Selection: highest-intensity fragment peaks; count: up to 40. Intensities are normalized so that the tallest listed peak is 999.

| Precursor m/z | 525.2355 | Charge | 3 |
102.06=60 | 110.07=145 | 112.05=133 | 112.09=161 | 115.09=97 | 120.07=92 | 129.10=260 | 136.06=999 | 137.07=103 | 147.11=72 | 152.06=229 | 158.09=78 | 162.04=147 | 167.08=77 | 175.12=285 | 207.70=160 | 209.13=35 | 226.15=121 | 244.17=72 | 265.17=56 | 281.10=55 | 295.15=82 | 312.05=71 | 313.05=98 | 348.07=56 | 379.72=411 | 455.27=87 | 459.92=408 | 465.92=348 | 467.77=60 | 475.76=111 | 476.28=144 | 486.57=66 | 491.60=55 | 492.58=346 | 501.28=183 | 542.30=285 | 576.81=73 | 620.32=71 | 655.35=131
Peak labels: 175.12 y1; 501.28 y5; 379.72 y7^2; 542.30 y10^2; 158.09 y1-NH3; 576.81 y11-H3PO4^2; 492.58 parent-H3PO4^3; 102.06 E immonium; 112.09 R-NH3 immonium
Candidate peptides: {"S[+79.9663]RS[+79.9663]PVETRPTAGR": 0.90}
Elemental formula: C57H102N22O26P2 | Calculated monoisotopic mass: 1572.6811 Da | Error: +2.3 ppm | Explained intensity: 29% | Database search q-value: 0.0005 | Protein: Phosphatidate cytidylyltransferase (NCU03381, F5HDG6) | Residues: 67-79 | Taxon: Neurospora crassa | Order not fixed by the main ion series: S1-S3, P4-E6, T7-R8, P9-G12

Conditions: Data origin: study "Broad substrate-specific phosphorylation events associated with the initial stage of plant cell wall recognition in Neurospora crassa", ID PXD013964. The sample analysed here came from Neurospora crassa. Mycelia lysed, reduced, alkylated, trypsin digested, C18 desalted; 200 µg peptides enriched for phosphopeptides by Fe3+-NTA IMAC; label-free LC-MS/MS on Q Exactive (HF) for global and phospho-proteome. Experimental condition: strain: FGSC 2489; genotype: wild type; medium: Vogel's salts, pre-grown on 2% sucrose; treatment: D-xylose; dose: 2 mM; time: 2 minute; extract: IMAC phosphopeptide enrichment. The protease here was trypsin.